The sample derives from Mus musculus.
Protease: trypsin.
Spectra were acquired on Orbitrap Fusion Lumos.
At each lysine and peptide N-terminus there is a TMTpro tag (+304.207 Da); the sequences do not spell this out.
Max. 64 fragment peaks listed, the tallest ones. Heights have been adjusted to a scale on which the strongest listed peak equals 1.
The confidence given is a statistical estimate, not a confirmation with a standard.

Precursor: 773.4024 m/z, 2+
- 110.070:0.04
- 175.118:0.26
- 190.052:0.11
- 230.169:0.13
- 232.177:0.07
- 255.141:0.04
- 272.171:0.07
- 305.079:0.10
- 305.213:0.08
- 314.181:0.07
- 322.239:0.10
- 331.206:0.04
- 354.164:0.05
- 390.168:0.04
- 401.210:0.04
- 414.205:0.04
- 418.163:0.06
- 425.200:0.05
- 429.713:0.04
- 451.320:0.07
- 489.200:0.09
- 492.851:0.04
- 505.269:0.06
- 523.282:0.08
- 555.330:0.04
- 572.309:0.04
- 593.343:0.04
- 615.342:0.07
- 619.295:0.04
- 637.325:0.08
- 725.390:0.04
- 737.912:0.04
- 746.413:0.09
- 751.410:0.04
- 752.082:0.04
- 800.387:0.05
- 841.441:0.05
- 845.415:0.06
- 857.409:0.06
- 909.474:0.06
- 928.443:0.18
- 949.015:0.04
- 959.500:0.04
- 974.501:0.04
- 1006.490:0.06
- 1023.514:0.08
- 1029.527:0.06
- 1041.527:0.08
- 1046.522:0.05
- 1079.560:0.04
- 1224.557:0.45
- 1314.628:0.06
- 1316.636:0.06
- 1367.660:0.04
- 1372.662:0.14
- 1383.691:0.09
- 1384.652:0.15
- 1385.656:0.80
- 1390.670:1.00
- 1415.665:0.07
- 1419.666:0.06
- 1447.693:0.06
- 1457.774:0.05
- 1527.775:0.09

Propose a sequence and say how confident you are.
W(+31.99)NYGALSSGVR
How sure: fairly high, 90%
Next best: none close

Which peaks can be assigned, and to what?
175.118 is y_1, 305.213 is whole tag, 314.181 is y_3-NH3, 331.206 is y_3, 401.210 is y_4-NH3, 505.269 is y_5, 523.282 is b_1, 637.325 is b_2, 746.413 is y_8, 800.387 is b_3, 857.409 is b_4, 909.474 is y_9, 928.443 is b_5, 1006.490 is y_10-NH3, 1023.514 is y_10, 1041.527 is b_6